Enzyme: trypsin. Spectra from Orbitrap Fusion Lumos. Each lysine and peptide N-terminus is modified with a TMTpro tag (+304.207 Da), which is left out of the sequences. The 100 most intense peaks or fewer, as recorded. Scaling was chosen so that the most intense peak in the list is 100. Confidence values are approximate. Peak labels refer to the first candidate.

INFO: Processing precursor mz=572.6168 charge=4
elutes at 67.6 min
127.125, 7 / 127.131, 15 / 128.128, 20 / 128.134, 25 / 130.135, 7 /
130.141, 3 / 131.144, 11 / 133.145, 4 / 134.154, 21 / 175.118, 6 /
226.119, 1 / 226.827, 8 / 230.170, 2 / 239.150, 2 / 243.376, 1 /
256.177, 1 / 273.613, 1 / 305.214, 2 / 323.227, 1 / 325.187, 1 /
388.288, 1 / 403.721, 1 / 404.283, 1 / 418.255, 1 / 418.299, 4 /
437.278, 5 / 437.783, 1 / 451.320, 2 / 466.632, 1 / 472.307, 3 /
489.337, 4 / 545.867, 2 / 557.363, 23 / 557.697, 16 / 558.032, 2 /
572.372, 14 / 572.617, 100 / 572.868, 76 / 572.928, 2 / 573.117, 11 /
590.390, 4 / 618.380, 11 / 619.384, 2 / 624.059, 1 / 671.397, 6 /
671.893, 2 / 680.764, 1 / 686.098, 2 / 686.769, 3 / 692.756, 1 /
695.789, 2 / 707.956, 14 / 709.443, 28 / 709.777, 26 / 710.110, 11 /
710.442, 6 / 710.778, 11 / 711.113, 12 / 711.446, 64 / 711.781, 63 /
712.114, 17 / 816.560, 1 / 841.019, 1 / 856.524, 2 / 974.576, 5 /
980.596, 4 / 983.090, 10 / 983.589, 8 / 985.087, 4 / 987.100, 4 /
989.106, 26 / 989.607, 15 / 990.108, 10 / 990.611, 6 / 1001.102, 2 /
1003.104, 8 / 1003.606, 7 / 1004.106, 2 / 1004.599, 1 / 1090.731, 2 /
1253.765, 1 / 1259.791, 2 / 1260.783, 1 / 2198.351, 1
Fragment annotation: y1 at 175.118; y7 at 1090.731; y7^2+ at 545.867; y10^2+ at 707.956; y10^3+ at 472.307; y12^3+ at 557.363; y14^3+ at 624.059; b1 at 418.299; b2 at 489.337; b3 at 618.380; b5^2+ at 437.278; b10^2+ at 671.397; b13^2+ at 841.019; y4-NH3 at 816.560; b5-NH3 at 856.524; a3 at 590.390; parent^4+ at 572.617; PQV internal at 325.187; whole tag at 305.214; reporter ion at 127.125; reporter ion at 127.131; reporter ion at 128.128; reporter ion at 128.134; reporter ion at 130.135; reporter ion at 130.141; reporter ion at 131.144; reporter ion at 133.145; reporter ion at 134.154; b5^2+ iso1 at 437.783; y12^3+ iso1 at 557.697; y12^3+ iso2 at 558.032; parent^4+ iso1 at 572.868; parent^4+ iso2 at 573.117; b3 iso1 at 619.384; b10^2+ iso1 at 671.893
Top hit: IAEVRPQVSGIILKR, probability 99%
PTMs: only the fixed ones; Elemental formula: C91[13C]14H185N25[15N]4O26; Monoisotopic mass: 2286.4397 Da; Precursor mass error: -0.7 ppm; Share of listed intensity explained: 51%; Backbone bonds with an ion: 8 of 14; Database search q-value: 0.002; Measured neutral mass: 2286.438 Da; Order not shown by the fragments: V4-R5, P6-V8, S9-G10